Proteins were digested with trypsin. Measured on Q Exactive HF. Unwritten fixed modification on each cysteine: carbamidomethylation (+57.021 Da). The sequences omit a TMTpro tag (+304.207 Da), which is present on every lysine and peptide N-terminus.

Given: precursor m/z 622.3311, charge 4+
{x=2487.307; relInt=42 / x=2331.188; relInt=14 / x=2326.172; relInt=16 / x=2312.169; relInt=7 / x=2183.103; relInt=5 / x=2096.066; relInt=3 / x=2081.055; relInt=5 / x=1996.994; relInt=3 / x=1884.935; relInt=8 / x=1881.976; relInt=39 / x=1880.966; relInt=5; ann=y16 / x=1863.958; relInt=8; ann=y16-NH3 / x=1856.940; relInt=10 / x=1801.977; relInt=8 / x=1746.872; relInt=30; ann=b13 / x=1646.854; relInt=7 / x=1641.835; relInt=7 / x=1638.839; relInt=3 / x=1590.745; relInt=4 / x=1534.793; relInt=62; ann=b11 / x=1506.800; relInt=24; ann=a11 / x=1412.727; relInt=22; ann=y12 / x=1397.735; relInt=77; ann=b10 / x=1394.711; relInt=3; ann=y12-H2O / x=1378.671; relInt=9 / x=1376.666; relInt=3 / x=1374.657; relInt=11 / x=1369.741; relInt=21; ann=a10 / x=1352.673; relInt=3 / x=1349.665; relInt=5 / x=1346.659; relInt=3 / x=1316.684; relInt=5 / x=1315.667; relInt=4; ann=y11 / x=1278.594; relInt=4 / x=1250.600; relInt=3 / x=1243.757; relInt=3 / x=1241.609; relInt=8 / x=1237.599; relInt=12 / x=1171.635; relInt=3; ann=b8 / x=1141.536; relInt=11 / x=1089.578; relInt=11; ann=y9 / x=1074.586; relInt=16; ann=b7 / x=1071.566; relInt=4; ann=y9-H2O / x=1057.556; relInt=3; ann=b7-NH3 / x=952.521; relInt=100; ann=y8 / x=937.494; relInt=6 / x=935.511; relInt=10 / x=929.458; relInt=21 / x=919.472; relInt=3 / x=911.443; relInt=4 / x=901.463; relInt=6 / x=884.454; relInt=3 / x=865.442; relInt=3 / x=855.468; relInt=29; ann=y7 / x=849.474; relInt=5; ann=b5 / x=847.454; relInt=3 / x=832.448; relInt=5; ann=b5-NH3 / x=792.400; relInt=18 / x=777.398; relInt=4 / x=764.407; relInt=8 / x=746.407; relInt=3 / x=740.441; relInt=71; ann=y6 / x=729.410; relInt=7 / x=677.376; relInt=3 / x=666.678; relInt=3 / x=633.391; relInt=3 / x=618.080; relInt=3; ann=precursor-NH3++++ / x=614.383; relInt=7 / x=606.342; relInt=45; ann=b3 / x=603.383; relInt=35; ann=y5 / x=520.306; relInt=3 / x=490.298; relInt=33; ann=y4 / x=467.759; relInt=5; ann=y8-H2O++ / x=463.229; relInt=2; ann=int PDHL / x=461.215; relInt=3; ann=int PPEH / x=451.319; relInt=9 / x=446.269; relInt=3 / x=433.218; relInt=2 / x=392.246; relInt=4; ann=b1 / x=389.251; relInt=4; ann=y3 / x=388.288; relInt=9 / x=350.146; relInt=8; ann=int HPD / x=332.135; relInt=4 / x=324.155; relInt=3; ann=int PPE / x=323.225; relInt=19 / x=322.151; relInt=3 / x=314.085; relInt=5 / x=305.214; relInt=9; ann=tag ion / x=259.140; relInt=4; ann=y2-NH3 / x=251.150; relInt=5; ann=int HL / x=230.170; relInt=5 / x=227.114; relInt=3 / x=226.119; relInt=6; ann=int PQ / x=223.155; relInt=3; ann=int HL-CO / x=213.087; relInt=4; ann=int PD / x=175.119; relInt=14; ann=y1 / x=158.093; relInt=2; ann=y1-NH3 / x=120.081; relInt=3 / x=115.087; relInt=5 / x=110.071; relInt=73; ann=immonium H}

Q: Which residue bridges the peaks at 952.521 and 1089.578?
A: Observed 137.057, residue mass 137.059, matched to histidine (H).

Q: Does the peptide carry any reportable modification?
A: The answer is no.

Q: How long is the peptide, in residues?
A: Residues: 19.

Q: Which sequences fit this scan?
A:
#1 SVDSRPQPPEHPDHLTITR, very high

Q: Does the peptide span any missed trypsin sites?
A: No missed sites.

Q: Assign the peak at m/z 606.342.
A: The annotation at m/z 606.342 is b3, which stands for the first 3 residues (SVD), charge 1+.